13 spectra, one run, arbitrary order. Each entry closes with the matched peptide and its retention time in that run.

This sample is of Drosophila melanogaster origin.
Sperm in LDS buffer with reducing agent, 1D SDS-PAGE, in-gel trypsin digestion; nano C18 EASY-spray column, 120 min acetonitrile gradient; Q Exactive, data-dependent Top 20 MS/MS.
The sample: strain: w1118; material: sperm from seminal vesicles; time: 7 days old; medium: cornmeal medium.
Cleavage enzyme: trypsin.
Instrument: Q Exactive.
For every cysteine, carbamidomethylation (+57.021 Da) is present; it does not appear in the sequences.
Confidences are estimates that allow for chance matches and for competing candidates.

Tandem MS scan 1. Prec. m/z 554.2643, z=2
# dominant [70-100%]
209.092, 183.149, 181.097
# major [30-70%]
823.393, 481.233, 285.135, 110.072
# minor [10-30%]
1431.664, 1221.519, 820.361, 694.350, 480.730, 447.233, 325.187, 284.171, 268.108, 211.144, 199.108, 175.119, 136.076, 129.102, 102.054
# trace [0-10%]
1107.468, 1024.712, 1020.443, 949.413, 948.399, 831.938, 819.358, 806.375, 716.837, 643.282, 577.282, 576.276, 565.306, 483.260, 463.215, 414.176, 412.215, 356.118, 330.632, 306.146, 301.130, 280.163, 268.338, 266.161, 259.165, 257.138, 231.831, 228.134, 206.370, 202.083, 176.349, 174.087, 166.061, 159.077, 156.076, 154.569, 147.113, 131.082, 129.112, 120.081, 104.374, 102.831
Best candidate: FHEEVYQR (confidence 0.99)
Ion assignments:
102.054  immonium E
110.072  immonium H
120.081  immonium F
129.112  immonium R
136.076  immonium Y
175.119  y(1)
257.138  a(2)
285.135  b(2)
414.176  b(3)
480.730  y(7)²⁺
565.306  y(4)
694.350  y(5)
823.393  y(6)
Probably co-isolated: EPPINSAENEEYHK, 3+, precursor 552.92. Ions: y(1) 147.113, y(2) 284.171, y(3) 447.233, y(4) 576.276, y(6) 819.358, y(7) 948.399
Eluted at 38.5 min

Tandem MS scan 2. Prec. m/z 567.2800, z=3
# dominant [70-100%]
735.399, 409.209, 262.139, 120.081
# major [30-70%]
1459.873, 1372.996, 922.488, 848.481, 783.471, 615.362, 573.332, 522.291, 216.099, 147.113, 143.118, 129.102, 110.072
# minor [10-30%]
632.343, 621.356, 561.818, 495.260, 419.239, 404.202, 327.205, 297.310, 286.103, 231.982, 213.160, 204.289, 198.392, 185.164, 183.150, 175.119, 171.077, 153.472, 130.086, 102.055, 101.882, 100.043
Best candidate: TNSSEVSM(ox)LNVLFDK (confidence 0.99)
Ion assignments:
102.055  immonium E
120.081  immonium F
129.102  y(1)-H2O
130.086  y(1)-NH3
147.113  y(1)
185.164  internal VL-CO
213.160  internal VL
216.099  b(2)
262.139  y(2)
286.103  b(3)-NH3
409.209  y(3)
522.291  y(4)
621.356  y(5)
735.399  y(6)
848.481  y(7)
Eluted at 71.3 min

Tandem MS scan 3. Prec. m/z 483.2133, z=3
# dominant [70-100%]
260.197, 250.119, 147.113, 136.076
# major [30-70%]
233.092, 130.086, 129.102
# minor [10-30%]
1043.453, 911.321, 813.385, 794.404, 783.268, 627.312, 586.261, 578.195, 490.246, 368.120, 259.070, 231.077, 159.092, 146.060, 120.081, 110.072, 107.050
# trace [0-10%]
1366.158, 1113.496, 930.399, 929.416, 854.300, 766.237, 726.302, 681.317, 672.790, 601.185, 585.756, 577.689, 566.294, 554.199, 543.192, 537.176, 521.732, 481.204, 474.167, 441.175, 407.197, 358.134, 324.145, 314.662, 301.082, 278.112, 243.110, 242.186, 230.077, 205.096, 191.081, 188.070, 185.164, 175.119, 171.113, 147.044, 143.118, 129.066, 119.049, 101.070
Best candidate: NYGANDWHDDIK (confidence 0.99)
Ion assignments:
101.070  internal GA-CO
110.072  immonium H
129.066  internal GA
129.102  y(1)-H2O
130.086  y(1)-NH3
136.076  immonium Y
147.113  y(1)
159.092  immonium W
230.077  internal ND
242.186  y(2)-H2O
243.110  internal GAN
250.119  a(2)
260.197  y(2)
278.112  b(2)
324.145  internal WH
358.134  internal GAND
368.120  internal HDD
407.197  y(6)²⁺
481.204  internal HDDI
490.246  y(4)
521.732  y(8)²⁺
554.199  internal DWHD
585.756  y(10)²⁺
627.312  y(5)
813.385  y(6)
1113.496  y(9)
Eluted at 49.8 min

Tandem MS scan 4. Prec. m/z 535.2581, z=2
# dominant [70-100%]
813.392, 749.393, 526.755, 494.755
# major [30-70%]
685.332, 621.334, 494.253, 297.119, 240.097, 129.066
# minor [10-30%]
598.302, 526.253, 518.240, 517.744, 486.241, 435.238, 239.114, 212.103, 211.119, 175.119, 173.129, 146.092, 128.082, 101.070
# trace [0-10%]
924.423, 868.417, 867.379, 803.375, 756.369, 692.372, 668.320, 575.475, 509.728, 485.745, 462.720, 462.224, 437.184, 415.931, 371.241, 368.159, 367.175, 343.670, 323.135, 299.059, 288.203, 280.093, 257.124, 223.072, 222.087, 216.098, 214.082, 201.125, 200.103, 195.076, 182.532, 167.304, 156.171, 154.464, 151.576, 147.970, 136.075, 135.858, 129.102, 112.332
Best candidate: QQGASYM(ox)LR (confidence 0.99)
Ion assignments:
101.070  a(1)
129.066  internal GA
136.075  immonium Y
175.119  y(1)
216.098  internal GAS
239.114  b(2)-H2O
240.097  b(2)-NH3
257.124  b(2)
288.203  y(2)
297.119  b(3)-NH3
367.175  b(4)-H2O
368.159  b(4)-NH3
371.241  y(3)-CH4SO
435.238  y(3)
462.224  y(8)-H2O²⁺
462.720  y(8)-NH3²⁺
526.253  parent-H2O²⁺
598.302  y(4)
621.334  y(5)-CH4SO
685.332  y(5)
692.372  y(6)-CH4SO
749.393  y(7)-CH4SO
756.369  y(6)
813.392  y(7)
924.423  y(8)-NH3
Eluted at 37.6 min

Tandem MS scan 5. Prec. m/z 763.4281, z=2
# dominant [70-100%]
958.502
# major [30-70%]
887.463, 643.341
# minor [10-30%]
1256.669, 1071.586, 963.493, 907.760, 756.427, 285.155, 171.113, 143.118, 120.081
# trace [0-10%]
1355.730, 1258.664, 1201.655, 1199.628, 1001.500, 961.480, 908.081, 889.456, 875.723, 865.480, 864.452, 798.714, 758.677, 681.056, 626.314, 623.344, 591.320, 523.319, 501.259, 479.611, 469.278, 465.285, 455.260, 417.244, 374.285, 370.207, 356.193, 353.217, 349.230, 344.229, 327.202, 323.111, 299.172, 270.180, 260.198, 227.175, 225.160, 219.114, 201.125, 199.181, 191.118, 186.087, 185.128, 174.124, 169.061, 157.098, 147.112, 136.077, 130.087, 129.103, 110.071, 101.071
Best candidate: AVVGQIAMIPELER (confidence 0.90)
Ion assignments:
101.071  immonium Q
129.103  internal VG-CO
143.118  a(2)
157.098  internal VG
171.113  b(2)
185.128  internal IA
186.087  internal GQ
270.180  b(3)
285.155  internal VGQ
299.172  internal GQI
327.202  b(4)
370.207  internal GQIA
417.244  y(3)
455.260  b(5)
591.320  y(10)-H2O²⁺
626.314  y(5)-NH3
643.341  y(5)
756.427  y(6)
887.463  y(7)
958.502  y(8)
1071.586  y(9)
1256.669  y(11)
1355.730  y(12)
Eluted at 75.4 min

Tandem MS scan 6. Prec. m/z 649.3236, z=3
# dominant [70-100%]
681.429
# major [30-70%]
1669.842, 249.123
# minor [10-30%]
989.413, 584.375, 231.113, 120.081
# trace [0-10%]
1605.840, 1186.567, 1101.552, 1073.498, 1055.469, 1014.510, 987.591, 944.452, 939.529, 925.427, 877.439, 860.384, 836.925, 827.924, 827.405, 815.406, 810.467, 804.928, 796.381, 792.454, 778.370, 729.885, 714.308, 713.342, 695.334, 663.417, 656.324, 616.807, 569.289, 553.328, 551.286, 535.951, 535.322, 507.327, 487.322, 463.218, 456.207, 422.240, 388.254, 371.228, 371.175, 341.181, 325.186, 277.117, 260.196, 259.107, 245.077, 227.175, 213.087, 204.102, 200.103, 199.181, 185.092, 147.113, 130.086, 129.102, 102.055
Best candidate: EFPDKDLSGM(ox)EPPVQLK (confidence 0.99)
Ion assignments:
102.055  a(1)
120.081  immonium F
129.102  y(1)-H2O
130.086  y(1)-NH3
147.113  y(1)
185.092  internal PD-CO
213.087  internal PD
249.123  a(2)
259.107  b(2)-H2O
260.196  y(2)
277.117  b(2)
325.186  internal PVQ
341.181  internal PDK
371.228  y(3)-NH3
388.254  y(3)
422.240  internal PPVQ
456.207  internal PDKD
487.322  y(4)
535.322  internal PPVQL
551.286  y(10)²⁺
569.289  internal PDKDL
584.375  y(5)
656.324  y(12)-H2O²⁺
681.429  y(6)
714.308  b(6)-H2O
792.454  y(7)-H2O
810.467  y(7)
1101.552  y(10)
1605.840  y(15)-CH4SO
1669.842  y(15)
Eluted at 60.7 min

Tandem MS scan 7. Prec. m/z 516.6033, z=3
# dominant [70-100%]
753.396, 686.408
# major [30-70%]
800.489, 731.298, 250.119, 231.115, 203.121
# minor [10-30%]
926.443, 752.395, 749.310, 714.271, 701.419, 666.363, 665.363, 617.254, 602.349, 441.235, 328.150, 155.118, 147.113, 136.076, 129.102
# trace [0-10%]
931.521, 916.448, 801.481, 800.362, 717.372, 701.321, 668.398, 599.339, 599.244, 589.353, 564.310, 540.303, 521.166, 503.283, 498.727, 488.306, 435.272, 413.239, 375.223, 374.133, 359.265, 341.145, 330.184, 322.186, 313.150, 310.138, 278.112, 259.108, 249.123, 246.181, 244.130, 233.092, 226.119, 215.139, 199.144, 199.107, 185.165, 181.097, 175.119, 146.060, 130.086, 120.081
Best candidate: EFDKDNIPTEIVK (confidence 0.99)
Ion assignments:
120.081  immonium F
129.102  y(1)-H2O
130.086  y(1)-NH3
147.113  y(1)
246.181  y(2)
249.123  a(2)
259.108  b(2)-H2O
310.138  internal PTE-H2O
328.150  internal PTE
359.265  y(3)
374.133  b(3)-H2O
441.235  internal IPTE
488.306  y(4)
540.303  internal PTEIV
589.353  y(5)
617.254  b(5)-H2O
668.398  y(6)-H2O
686.408  y(6)
731.298  b(6)-H2O
749.310  b(6)
Probably co-isolated: NYSTELFR, 2+, precursor 515.25. Ions: y(1) 175.119, b(2) 278.112, y(2) 322.186, y(3) 435.272, y(4) 564.310, y(5) 665.363, y(6) 752.395
Eluted at 56.4 min

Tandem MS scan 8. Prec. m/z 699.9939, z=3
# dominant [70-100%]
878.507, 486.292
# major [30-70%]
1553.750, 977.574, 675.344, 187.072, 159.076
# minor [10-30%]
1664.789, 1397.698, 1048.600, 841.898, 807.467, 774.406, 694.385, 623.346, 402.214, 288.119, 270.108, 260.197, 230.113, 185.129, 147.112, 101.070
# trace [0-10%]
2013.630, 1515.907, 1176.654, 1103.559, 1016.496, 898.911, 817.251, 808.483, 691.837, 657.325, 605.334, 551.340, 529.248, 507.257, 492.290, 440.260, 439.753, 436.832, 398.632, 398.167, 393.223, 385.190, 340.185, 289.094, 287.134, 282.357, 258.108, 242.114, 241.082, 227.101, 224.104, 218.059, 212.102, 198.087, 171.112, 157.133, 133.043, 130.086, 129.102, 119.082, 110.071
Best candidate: DATQECGCQAVALAHPELK (confidence 0.99)
Ion assignments:
101.070  immonium Q
110.071  immonium H
129.102  y(1)-H2O
130.086  y(1)-NH3
133.043  immonium C(cam)
147.112  y(1)
157.133  internal AL-CO
159.076  a(2)
171.112  internal AV
185.129  internal AL
187.072  b(2)
212.102  internal TQ-H2O
218.059  internal CG
227.101  internal PE
230.113  internal TQ
258.108  internal QE
260.197  y(2)
270.108  b(3)-H2O
288.119  b(3)
289.094  internal CQ
340.185  internal PEL
393.223  internal ALAH
398.167  b(4)-H2O
439.753  y(8)²⁺
486.292  y(4)
605.334  y(5)-H2O
623.346  y(5)
694.385  y(6)
807.467  y(7)
841.898  y(15)²⁺
878.507  y(8)
977.574  y(9)
1048.600  y(10)
1176.654  y(11)
1553.750  y(14)
1664.789  y(15)-H2O
Eluted at 54.7 min

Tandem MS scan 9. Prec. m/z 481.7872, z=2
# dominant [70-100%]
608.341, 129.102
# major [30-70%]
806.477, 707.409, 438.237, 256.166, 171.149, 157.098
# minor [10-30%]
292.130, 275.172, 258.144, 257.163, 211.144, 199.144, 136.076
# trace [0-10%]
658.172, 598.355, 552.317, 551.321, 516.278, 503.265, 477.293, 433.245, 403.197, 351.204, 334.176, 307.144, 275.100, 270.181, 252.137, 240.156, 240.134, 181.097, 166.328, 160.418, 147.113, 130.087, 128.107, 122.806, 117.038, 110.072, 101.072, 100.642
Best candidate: GVVVGLYQK (confidence 0.99)
Ion assignments:
101.072  immonium Q
129.102  a(2)
130.087  y(1)-NH3
136.076  immonium Y
147.113  y(1)
157.098  b(2)
171.149  internal VV-CO
199.144  internal VV
256.166  b(3)
257.163  y(2)-H2O
258.144  y(2)-NH3
270.181  internal VGL
275.172  y(2)
292.130  internal YQ
334.176  internal GLY
433.245  internal VGLY
438.237  y(3)
551.321  y(4)
608.341  y(5)
707.409  y(6)
806.477  y(7)
Eluted at 51.5 min

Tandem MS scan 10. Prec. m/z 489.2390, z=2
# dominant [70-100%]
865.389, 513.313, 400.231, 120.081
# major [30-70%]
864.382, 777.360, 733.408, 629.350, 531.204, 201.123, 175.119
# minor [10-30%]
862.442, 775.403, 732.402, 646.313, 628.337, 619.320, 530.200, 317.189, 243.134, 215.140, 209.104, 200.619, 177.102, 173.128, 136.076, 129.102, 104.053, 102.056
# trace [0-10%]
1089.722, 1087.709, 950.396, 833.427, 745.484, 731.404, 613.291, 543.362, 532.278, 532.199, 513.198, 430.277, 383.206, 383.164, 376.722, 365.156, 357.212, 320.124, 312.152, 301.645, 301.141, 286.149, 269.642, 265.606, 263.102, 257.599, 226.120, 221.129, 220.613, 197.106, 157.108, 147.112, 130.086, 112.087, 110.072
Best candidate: ISMNDLER (confidence 0.98)
Ion assignments:
102.056  immonium E
104.053  immonium M
112.087  immonium R-NH3
157.108  y(1)-H2O
173.128  a(2)
175.119  y(1)
201.123  b(2)
286.149  y(2)-H2O
532.278  y(4)
646.313  y(5)
777.360  y(6)
864.382  y(7)
Eluted at 51.3 min

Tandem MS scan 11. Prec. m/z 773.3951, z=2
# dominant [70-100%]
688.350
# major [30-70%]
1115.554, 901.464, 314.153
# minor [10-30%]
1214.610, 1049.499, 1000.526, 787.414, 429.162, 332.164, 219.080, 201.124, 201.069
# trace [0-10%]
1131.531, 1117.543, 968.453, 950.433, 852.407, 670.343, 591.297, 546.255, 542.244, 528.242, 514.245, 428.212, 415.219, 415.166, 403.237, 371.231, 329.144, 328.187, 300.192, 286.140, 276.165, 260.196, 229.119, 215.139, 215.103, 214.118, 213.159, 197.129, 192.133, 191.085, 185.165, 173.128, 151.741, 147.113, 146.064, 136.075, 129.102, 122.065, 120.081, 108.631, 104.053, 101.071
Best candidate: MSLVDVNVPSEDIK (confidence 0.99)
Ion assignments:
104.053  immonium M
129.102  y(1)-H2O
147.113  y(1)
173.128  internal SL-CO
185.165  internal LV-CO
191.085  a(2)
197.129  internal VP
201.069  b(2)-H2O
201.124  internal SL
213.159  internal LV
214.118  internal VN
215.103  internal VD
219.080  b(2)
229.119  internal DI
260.196  y(2)
300.192  internal SLV
314.153  b(3)-H2O
328.187  internal LVD
329.144  internal DVN
332.164  b(3)
415.219  internal SLVD
428.212  internal VDVN
429.162  internal PSED
528.242  b(5)-H2O
542.244  internal PSEDI
546.255  b(5)
591.297  y(5)
670.343  y(6)-H2O
688.350  y(6)
787.414  y(7)
901.464  y(8)
1000.526  y(9)
1115.554  y(10)
1214.610  y(11)
Eluted at 67.9 min

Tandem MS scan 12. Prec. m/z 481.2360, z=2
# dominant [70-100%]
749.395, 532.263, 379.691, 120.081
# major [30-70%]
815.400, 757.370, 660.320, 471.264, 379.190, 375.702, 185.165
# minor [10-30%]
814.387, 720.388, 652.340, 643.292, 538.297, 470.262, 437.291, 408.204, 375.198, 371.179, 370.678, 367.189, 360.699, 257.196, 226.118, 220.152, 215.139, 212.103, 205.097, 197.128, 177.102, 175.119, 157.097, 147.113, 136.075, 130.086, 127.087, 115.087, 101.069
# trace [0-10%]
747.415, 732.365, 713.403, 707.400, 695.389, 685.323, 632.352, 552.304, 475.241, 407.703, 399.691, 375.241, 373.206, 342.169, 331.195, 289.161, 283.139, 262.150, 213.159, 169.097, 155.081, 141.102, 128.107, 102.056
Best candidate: FGPQGWNR (confidence 0.99)
Ion assignments:
120.081  immonium F
175.119  y(1)
177.102  a(2)
205.097  b(2)
283.139  internal GPQ
289.161  y(2)
370.678  y(6)-NH3²⁺
379.190  y(6)²⁺
407.703  y(7)²⁺
475.241  y(3)
532.263  y(4)
643.292  y(5)-NH3
660.320  y(5)
757.370  y(6)
814.387  y(7)
Eluted at 53.7 min

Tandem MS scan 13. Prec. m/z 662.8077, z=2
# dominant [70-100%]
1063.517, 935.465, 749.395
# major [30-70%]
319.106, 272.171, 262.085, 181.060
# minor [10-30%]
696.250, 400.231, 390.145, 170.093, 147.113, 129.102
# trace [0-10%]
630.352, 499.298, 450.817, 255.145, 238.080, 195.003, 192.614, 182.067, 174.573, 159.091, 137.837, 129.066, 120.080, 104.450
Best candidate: NM(ox)GAWSYVQPR (confidence 0.99)
Ion assignments:
129.066  internal GA
159.091  immonium W
255.145  y(2)-NH3
262.085  b(2)
272.171  y(2)
319.106  b(3)
390.145  b(4)
400.231  y(3)
499.298  y(4)
749.395  y(6)
935.465  y(7)
1063.517  y(9)
Eluted at 57.2 min